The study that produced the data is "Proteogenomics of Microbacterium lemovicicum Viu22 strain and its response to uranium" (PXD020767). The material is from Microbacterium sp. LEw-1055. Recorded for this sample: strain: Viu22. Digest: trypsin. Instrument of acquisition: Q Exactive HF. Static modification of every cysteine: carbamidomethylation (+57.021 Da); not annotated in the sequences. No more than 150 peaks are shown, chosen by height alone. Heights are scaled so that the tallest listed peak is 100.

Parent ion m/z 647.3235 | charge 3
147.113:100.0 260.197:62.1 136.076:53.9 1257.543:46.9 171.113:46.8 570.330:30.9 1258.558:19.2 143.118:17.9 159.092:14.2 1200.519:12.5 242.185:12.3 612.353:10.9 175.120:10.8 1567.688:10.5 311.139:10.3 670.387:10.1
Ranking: {"LGGDDWDQRLVDYFIK": "high, 90%"}
Calculated mass: 1938.9476 Da | Error: +0.6 ppm | Intensity explained: 74% | Backbone bonds with an ion: 4 of 15 | Neutral mass: 1938.949 Da | Residues the ladder does not order: L1-G2, G3-D12, Y13-F14
Annotation: 147.113 y1, 260.197 y2, 136.076 Y immonium, 171.113 b2, 570.330 y4, 143.118 a2, 159.092 W immonium, 242.185 y2-H2O, 311.139 YF internal